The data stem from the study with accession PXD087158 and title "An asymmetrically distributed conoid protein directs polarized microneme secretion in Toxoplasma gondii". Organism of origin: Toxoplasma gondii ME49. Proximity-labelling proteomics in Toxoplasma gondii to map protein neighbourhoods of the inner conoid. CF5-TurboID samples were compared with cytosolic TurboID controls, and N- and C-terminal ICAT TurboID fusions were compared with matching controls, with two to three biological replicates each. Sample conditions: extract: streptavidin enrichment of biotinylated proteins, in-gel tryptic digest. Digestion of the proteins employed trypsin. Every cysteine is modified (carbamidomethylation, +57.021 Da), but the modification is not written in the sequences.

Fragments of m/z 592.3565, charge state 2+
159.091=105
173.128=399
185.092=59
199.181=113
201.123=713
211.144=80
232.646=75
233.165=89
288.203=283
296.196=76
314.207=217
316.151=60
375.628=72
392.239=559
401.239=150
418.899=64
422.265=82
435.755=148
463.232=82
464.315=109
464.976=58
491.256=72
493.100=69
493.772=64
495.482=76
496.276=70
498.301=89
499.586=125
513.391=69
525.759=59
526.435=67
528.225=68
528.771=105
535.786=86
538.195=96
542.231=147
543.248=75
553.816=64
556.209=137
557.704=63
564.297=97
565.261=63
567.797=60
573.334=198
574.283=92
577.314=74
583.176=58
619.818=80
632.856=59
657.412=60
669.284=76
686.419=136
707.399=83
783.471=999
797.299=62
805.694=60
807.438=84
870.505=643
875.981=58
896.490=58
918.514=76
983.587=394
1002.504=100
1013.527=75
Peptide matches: {"SLLSPLGLDLR": "confident"}
Chemical formula: C53H94N14O16; Monoisotopic mass: 1182.6972 Da; Error: +1.0 ppm; Intensity explained: 58%; Bonds covered: 6 of 10; Source protein: Uncharacterized protein (TGME49_265770, S8EW80); Protein's organism: Toxoplasma gondii; Observed mass: 1182.698 Da
Peak annotations: 783.47 y7+; 201.12 b2+; 870.51 y8+; 392.24 y7++; 173.13 a2+; 983.59 y9+; 288.20 y2+; 314.21 b3+; 573.33 y5+; 401.24 b4+; 435.76 y8++; 686.42 y6+; 498.30 y4-H2O+; 211.14 internal PL; 296.20 b3-H2O+; 496.28 internal PLGLD; 185.09 internal SP